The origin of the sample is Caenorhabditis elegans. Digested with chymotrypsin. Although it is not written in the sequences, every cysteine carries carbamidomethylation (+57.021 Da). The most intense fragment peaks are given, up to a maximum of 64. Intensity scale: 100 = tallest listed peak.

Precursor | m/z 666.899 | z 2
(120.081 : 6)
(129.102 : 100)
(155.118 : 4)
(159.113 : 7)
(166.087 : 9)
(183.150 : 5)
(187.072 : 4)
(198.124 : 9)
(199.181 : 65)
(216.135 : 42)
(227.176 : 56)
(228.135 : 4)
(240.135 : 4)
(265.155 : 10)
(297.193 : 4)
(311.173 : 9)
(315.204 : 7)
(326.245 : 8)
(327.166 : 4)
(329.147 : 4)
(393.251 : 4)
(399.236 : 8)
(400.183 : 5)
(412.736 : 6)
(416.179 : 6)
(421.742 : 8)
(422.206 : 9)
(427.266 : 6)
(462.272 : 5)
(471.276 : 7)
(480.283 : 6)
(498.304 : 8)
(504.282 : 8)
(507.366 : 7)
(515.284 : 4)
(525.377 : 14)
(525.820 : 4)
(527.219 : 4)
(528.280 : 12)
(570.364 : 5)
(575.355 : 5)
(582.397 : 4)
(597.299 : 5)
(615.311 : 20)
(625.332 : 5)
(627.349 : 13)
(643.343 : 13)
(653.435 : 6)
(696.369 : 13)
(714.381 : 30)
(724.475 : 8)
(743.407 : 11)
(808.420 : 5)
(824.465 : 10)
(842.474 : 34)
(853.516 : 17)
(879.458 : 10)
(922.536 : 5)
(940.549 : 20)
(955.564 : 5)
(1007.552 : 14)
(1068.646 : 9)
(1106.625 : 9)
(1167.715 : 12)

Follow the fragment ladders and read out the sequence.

From precursor m/z 666.899 and charge 2+, the neutral mass comes to 1331.783 Da.

From the C-terminus, the y series, with water plus one proton (19.018) as its origin:
y1 166.087: +147.069 = F
y2 265.155: +99.068 = V
y3 393.251: +128.096 = K
y4 480.283: +87.032 = S
y? 808.420: +328.137 = an unassigned stretch
y? 879.458: +71.038 = A
y? 1007.552: +128.094 = K
y? 1106.625: +99.073 = V
End of the y ladder to MH+: 226.17 = possibly L/I + L/I

b series, reading in from the N-terminus, initial value a proton (1.007):
b2 227.176: +226.169 = possibly L/I + L/I
b3 326.245: +99.069 = V
b5 525.377: +199.132 = maybe A + K; order not shown
b6 582.397: +57.020 = G
b7 653.435: +71.038 = A
b8 724.475: +71.040 = A
b9 853.516: +129.041 = E
b10 940.549: +87.033 = S
b11 1068.646: +128.097 = K
b12 1167.715: +99.069 = V
Taking water and the last b ion from MH+ leaves 147.07 = F

Reading, N- to C-terminus: (226.169 Da)VKAGAAESKVF (unresolved stretches are given as masses).

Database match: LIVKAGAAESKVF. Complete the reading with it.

226.169 Da is LI, whose residues add up to 226.168.
Peptide mass: 1331.781 Da (calculated).

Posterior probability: 99%
Peak identities: [(120.081, "imm(F)"), (166.087, "y1"), (198.124, "internal SK-18"), (199.181, "a2"), (216.135, "internal SK"), (227.176, "b2"), (265.155, "y2"), (297.193, "internal SKV-18"), (315.204, "internal SKV"), (326.245, "b3"), (329.147, "internal GAAE"), (393.251, "y3"), (427.266, "b9(2+)"), (462.272, "y4-18"), (480.283, "y4"), (504.282, "y10(2+)"), (507.366, "b5-18"), (525.377, "b5"), (525.820, "b11-18(2+)"), (575.355, "b12-18(2+)"), (582.397, "b6"), (653.435, "b7"), (724.475, "b8"), (808.420, "y8"), (853.516, "b9"), (879.458, "y9"), (922.536, "b10-18"), (940.549, "b10"), (1007.552, "y10"), (1068.646, "b11"), (1106.625, "y11"), (1167.715, "b12")]